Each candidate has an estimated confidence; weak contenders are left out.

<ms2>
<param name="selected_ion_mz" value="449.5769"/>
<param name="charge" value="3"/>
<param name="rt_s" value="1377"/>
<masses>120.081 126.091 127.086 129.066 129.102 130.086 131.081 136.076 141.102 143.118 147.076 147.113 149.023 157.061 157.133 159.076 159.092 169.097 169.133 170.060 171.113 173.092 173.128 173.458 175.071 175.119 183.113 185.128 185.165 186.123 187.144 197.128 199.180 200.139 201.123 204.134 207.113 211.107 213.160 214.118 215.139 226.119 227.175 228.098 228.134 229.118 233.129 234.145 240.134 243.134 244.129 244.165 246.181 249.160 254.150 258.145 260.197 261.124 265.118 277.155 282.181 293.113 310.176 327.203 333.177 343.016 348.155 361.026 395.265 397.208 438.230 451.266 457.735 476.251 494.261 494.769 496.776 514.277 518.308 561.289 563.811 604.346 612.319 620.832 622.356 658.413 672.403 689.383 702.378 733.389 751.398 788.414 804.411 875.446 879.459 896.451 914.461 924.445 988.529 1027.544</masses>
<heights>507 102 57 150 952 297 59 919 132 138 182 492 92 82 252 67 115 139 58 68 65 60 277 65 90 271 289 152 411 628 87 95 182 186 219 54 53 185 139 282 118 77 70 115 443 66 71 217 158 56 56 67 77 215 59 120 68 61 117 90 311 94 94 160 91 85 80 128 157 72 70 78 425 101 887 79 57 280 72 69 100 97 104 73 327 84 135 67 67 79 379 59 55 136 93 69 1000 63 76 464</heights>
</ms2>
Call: SSALLADKIDADK
Probability correct: 90%
PTMs: none
Theoretical neutral mass: 1345.7089 Da
Precursor error: -0.0 ppm
Share of listed intensity explained: 16%
Bond coverage: 8 of 12
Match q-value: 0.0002
Precursor neutral mass: 1345.709 Da
Fragment annotation: y1-H2O (129.102), y1-NH3 (130.086), a2 (147.076), y1 (147.113), b2-H2O (157.061), b2 (175.071), b3-H2O (228.098), y2-H2O (244.129), y3 (333.177), y8(2+) (438.230), y9(2+) (494.769), y5 (561.289), y6 (689.383), y7 (804.411), y8 (875.446), y9 (988.529)

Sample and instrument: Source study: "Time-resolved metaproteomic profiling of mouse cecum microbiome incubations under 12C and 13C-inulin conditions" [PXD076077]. The sample was digested using trypsin. The peptide ions were fragmented by HCD; the mass spectrometer was Orbitrap Fusion.